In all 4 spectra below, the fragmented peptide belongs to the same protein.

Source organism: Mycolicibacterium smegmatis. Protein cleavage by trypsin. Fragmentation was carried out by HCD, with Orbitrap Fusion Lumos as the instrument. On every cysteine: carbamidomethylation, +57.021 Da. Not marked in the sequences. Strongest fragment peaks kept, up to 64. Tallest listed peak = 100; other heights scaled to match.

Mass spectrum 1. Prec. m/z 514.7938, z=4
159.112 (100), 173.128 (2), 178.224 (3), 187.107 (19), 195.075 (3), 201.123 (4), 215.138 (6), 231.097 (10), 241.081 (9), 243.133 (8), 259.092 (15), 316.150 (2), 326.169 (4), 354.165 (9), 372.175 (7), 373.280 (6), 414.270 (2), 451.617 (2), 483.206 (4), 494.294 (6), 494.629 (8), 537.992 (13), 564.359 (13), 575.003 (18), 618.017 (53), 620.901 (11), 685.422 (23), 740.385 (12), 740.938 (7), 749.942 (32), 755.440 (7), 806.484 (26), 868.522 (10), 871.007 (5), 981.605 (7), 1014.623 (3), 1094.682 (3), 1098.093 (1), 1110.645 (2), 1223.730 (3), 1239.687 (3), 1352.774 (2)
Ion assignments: y3 +LIK at 373.280, y8 at 1014.623, y9++ +L at 564.359, y10++ +L at 620.901, y10+++ at 414.270, y11++ +E at 685.422, y12++ +E at 749.942, y13++ +L at 806.484, y13+++ at 537.992, y14++ +E at 871.007, b2 +SV at 187.107, b3 +E at 316.150, y7-H2O at 868.522, y12-H2O++ at 740.938, a2 at 159.112, int(EL-CO) at 215.138, int(EE-CO) at 231.097, int(EE-H2O) at 241.081, int(EL) at 243.133, int(EE) at 259.092, int(EEL-H2O) at 354.165, int(EEL) at 372.175
Plausible peptides:
1. SVEELEELLKERLDLIK (99%)

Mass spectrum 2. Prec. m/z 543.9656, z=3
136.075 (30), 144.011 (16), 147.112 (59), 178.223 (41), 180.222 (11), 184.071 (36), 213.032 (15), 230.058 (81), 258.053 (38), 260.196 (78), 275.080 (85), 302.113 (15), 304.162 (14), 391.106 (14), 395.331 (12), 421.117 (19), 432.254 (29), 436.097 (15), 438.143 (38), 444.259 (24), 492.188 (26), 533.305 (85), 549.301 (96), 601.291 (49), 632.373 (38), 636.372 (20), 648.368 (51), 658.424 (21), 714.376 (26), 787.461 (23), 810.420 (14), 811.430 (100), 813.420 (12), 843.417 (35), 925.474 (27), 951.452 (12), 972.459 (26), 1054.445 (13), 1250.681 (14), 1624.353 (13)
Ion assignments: y2 +ER at 304.162, y3 +K at 432.254, y5 +LL at 658.424, y6 +E at 787.461, b5 at 601.291, b6 +L at 714.376, b7 +E at 843.417, b8 +E at 972.459
Plausible peptides:
1. RSVEELEELLKER (99%)

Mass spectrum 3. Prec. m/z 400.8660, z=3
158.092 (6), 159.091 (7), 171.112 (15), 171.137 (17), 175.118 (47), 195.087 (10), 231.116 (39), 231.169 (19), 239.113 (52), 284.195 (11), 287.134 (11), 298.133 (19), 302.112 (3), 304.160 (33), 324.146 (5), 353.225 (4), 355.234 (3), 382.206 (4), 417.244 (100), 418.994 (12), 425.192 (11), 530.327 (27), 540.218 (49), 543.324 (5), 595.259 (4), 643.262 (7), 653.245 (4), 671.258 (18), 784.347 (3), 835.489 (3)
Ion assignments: y1 +R at 175.118, y2 +E at 304.160, y3 +L at 417.244, y4 +L at 530.327, b2 +TH at 239.113, b3 +W at 425.192, b4 +D at 540.218, b5 +M at 671.258, b6 +L at 784.347, y1-NH3 at 158.092, y2-NH3 at 287.134, b5-H2O at 653.245, a5 at 643.262, int(WD) at 302.112, int(HW) at 324.146, imm W at 159.091
Plausible peptides:
1. THWDMLLER (99%)

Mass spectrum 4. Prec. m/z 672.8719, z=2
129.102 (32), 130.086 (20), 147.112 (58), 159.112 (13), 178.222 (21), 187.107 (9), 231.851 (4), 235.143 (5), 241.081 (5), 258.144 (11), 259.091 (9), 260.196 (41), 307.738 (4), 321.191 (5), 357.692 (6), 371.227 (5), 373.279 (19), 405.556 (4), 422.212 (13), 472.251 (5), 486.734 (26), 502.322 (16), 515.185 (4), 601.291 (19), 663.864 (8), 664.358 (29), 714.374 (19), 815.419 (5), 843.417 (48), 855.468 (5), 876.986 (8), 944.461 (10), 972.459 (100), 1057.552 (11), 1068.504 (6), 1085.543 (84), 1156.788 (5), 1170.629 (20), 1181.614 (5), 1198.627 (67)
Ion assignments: y1 +K at 147.112, y2 +L at 260.196, y3 +L at 373.279, y4 +E at 502.322, b4 at 472.251, b5 +E at 601.291, b6 +L at 714.374, b6++ at 357.692, b7 +E at 843.417, b7++ at 422.212, b8 +E at 972.459, b8++ at 486.734, b9 +L at 1085.543, b10 +L at 1198.627, y1-H2O at 129.102, y1-NH3 at 130.086, y10-H2O at 1170.629, a7 at 815.419, a8 at 944.461, a9 at 1057.552, p-H2O++ at 663.864, p-NH3++ at 664.358, int(SV-CO) at 159.112, int(SV) at 187.107, int(EE-H2O) at 241.081, int(EE) at 259.091
Plausible peptides:
1. RSVEELEELLK (99%)

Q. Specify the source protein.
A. RNA polymerase-binding protein RbpA (rbpA, A0QZ11).

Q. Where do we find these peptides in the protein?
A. THWDMLLER (80-88), RSVEELEELLK (89-99), RSVEELEELLKER (89-101), SVEELEELLKERLDLIK (90-106).

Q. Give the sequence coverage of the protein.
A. Coverage 24% (27/114 residues).